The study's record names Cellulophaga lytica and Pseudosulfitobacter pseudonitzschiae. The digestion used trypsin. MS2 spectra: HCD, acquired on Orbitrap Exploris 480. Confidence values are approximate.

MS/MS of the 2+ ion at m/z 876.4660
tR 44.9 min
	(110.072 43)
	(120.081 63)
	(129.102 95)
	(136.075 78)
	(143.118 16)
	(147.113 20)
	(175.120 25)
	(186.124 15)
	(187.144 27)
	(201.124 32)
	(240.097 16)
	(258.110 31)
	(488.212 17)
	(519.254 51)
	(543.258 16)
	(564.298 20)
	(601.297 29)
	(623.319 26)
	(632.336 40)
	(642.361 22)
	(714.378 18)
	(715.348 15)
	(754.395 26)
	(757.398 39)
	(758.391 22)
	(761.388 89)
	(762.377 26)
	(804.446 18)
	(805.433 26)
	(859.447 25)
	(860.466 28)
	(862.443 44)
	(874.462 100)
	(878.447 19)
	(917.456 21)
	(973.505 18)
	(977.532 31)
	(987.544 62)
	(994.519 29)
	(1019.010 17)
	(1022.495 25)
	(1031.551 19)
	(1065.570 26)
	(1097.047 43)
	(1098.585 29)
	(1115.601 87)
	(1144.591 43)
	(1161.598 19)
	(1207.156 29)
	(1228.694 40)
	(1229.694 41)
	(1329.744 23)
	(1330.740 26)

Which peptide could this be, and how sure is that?
- STSFTLQLIELTENR (confidence 99%)

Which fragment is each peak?
y7	874.46
y6	761.39
y9	1115.60
imm. F	120.08
y8	987.54
y4	519.25
y10 13C	1229.69
y10	1228.69
y5	632.34
b3-H2O	258.11
y9-NH3	1098.59
b8-H2O	860.47
y11 13C	1330.74
y1	175.12
y11	1329.74
b8	878.45

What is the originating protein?
Lipocalin-like domain-containing protein (Celly_1775, F0RBH6, Cellulophaga lytica), residues 128 to 142.